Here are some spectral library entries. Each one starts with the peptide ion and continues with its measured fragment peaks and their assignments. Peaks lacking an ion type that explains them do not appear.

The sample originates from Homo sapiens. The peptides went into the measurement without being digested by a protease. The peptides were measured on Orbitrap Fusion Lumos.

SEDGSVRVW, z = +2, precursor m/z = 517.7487
818.41   1000 (y7)
189.09   339 (a2)
703.39   338 (y6)
217.08   270 (b2)
559.33   103 (y4)
646.37   88 (y5)
800.40   76 (y7-H2O)
460.27   69 (y3)
332.11   54 (b3)
929.45   47 (y8-H2O)
731.33   46 (b7)
830.40   44 (b8)
205.10   43 (y1)
802.40   21 (a8)
314.10   17 (b3-H2O)
304.16   16 (y2)
947.45   15 (y8)
199.07   13 (b2-H2O)
245.08   13 (int(ED))
Assignment confidence: very high, 99%

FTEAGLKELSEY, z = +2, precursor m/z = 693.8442
1138.56   1000 (y10)
938.48   948 (y8)
1009.52   799 (y9)
182.08   750 (y1)
221.13   697 (a2)
1076.56   625 (b10)
989.53   599 (b9)
293.11   582 (y2-H2O)
1205.60   552 (b11)
231.11   537 (b2-H2O)
120.08   528 (F immonium)
249.12   510 (b2)
768.38   506 (y6)
1120.54   419 (y10-H2O)
360.15   397 (b3-H2O)
1058.54   326 (b10-H2O)
136.08   321 (Y immonium)
217.08   316 (int(SE))
378.16   243 (b3)
876.45   220 (b8)
619.31   174 (b6)
1239.62   169 (y11)
1187.59   168 (b11-H2O)
398.16   128 (y3)
449.20   125 (b4)
601.29   125 (b6-H2O)
Assignment confidence: very high, 99%

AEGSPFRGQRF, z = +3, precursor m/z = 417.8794
1051.54   1000 (y9)
1180.58   362 (y10)
890.46   165 (y7-NH3)
907.49   147 (y7)
1033.52   137 (y9-H2O)
173.09   130 (a2)
1162.57   100 (y10-H2O)
201.09   50 (b2)
994.52   48 (y8)
793.41   36 (y6-NH3)
102.05   27 (E immonium)
120.08   21 (F immonium)
810.43   21 (y6)
646.34   20 (y5-NH3)
507.27   19 (y4)
517.76   16 (y9-NH3++)
166.09   11 (y1)
977.49   11 (y8-NH3)
Assignment confidence: very high, 99%

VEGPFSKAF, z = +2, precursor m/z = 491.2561
753.39   1000 (y7)
201.12   878 (a2)
229.12   481 (b2)
696.37   461 (y6)
882.43   338 (y8)
120.08   313 (F immonium)
166.09   250 (y1)
452.25   223 (y4)
599.32   192 (y5)
216.13   151 (int(SK))
377.20   127 (y7++)
365.22   112 (y3)
389.18   85 (int(GPFS))
286.14   84 (b3)
155.08   77 (int(GP))
864.42   67 (y8-H2O)
Assignment confidence: very high, 99%